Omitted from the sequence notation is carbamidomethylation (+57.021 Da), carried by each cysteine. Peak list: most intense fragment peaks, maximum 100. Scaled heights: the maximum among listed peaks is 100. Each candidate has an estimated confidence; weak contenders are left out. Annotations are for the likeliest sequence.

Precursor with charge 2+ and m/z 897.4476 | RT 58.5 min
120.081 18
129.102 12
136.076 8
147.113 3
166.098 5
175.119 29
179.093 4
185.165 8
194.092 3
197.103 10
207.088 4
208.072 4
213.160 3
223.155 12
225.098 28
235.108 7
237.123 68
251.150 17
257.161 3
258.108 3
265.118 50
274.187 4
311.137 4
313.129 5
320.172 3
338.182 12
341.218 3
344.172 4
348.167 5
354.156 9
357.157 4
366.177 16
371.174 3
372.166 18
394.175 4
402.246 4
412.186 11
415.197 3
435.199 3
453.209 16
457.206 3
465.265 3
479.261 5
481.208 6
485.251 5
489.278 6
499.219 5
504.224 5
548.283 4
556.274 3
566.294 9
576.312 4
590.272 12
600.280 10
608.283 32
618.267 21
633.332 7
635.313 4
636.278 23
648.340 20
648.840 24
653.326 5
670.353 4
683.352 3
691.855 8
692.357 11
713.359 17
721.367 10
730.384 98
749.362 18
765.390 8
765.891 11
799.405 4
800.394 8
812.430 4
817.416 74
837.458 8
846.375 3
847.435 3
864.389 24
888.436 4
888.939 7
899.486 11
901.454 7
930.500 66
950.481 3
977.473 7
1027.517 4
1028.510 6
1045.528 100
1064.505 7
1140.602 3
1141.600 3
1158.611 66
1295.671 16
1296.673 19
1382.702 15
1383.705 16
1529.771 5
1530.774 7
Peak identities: 175.119 y1; 274.187 y2; 402.246 y3; 489.278 y4; 576.312 y5; 633.332 y6; 730.384 y7; 817.416 y8; 930.500 y9; 1045.528 y10; 1158.611 y11; 1295.671 y12; 648.340 y12++; 1382.702 y13; 691.855 y13++; 1529.771 y14; 765.390 y14++; 265.118 b2; 412.186 b3; 499.219 b4; 636.278 b5; 749.362 b6; 864.389 b7; 977.473 b8; 1064.505 b9; 257.161 y2-NH3; 713.359 y7-NH3; 799.405 y8-H2O; 800.394 y8-NH3; 1027.517 y10-H2O; 1028.510 y10-NH3; 1140.602 y11-H2O; 394.175 b3-H2O; 481.208 b4-H2O; 618.267 b5-H2O; 846.375 b7-H2O; 237.123 a2; 608.283 a5; 721.367 a6; 888.436 prec-H2O++; 888.939 prec-NH3++; 197.103 int SH-CO; 207.088 int SH-H2O; 223.155 int HL-CO; 225.098 int SH; 235.108 int FS; 251.150 int HL; 311.137 int YF; 320.172 int SHL-H2O; 338.182 int SHL; 354.156 int FSH-H2O; 366.177 int HLD; 372.166 int FSH; 453.209 int SHLD; 457.206 int PGSSQ; 479.261 int HLDL; 485.251 int FSHL; 556.274 int PGSSQV; 120.081 Imm-F; 136.076 Imm-Y; 648.840 y12++ iso1; 692.357 y13++ iso1; 765.891 y14++ iso1; 1141.600 y11-H2O iso1; 1296.673 y12 iso1; 1383.705 y13 iso1; 1530.774 y14 iso1
Proposed peptide: TYFSHLDLSPGSSQVR - 0.99
PTMs: none | Molecular formula: C79H120N22O26 | Calculated monoisotopic mass: 1792.8744 Da | Precursor mass error: +3.5 ppm | Matched intensity: 87% | Backbone bonds with an ion: 14 of 15 | From protein: Hemoglobin subunit theta-1 (HBQ1, P09105) | Species: Homo sapiens | Order not fixed by the main ion series: T1-Y2

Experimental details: Sample source (organism): Homo sapiens. Sample conditions: clinical group: histologically normal; time: fetal; material: liver; extract: basic reversed-phase peptide fractionation; method: basic reversed-phase fractionation, LTQ Orbitrap Elite; fraction: 31. The enzyme used for digestion was trypsin. The experiment used HCD for fragmentation.